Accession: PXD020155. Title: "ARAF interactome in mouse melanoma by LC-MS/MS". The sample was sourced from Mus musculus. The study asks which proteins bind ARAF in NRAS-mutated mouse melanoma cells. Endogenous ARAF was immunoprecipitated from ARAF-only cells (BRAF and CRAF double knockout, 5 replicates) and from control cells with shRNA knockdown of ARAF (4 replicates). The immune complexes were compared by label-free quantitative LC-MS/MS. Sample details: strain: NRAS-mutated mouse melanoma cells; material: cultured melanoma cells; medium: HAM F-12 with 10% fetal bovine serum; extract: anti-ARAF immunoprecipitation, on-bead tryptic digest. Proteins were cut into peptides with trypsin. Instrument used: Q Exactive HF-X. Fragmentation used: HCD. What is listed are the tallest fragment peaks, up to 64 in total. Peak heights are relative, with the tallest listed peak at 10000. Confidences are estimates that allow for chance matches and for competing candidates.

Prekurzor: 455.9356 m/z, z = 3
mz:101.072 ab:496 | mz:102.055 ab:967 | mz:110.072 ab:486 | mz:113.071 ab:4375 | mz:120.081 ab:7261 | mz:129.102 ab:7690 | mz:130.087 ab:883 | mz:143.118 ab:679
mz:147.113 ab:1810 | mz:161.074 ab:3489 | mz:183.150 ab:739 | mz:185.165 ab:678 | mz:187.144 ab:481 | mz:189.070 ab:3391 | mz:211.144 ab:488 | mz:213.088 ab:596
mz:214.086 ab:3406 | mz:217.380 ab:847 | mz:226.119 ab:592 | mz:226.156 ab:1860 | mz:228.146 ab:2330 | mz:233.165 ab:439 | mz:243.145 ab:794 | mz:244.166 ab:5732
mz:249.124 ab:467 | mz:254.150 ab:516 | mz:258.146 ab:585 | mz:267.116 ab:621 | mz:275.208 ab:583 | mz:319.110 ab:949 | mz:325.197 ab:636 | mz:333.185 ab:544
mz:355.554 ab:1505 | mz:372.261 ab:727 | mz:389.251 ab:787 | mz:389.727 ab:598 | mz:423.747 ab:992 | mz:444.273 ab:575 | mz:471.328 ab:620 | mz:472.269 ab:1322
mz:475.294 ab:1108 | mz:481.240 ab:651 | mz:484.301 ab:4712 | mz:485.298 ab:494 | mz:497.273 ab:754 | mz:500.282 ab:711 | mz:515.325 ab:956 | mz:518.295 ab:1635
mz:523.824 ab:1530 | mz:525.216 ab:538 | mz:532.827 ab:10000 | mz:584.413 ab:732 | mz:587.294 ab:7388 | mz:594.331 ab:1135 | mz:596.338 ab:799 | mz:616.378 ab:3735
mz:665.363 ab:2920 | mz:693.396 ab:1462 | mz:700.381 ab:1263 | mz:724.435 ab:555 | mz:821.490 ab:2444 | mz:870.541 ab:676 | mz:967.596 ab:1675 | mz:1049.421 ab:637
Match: GMIPPGTQLVKPK [0.99]
Modified residues: none
Elemental formula: C62H108N16O16S
Calculated mass: 1364.7850 Da
Precursor error: -0.0 ppm
Intensity explained: 46%
Protein: E3 ubiquitin-protein ligase MYCBP2 (Mycbp2, Q7TPH6)
Taxon: Mus musculus
Measured neutral mass: 1364.785 Da
Residues whose order the peaks leave open: G1-M2, G6-Q8
What each peak is: y10 2+ at 532.827, y1-H2O at 129.102, y2 at 244.166, y9 2+ at 484.301, a2 at 161.074, b2 at 189.070, y2-H2O at 226.156, y1 at 147.113, y9 at 967.596, y10-H2O 2+ at 523.824, y10 3+ at 355.554, y9-H2O 2+ at 475.294, y1-NH3 at 130.087, internal PGTQLV at 596.338, internal PGTQL at 497.273, y5 at 584.413, y3 at 372.261, y8 at 870.541, internal PPGTQ at 481.240, y4 at 471.328, imm Q at 101.072
Another precursor seems to contribute: RAPFDLFENKK/3 at m/z 455.58, with b2 at 228.146, y2 at 275.208, b3 at 325.197, y3 at 389.251, b4 at 472.269, y4 at 518.295, b5 at 587.294, y5 at 665.363, b6 at 700.381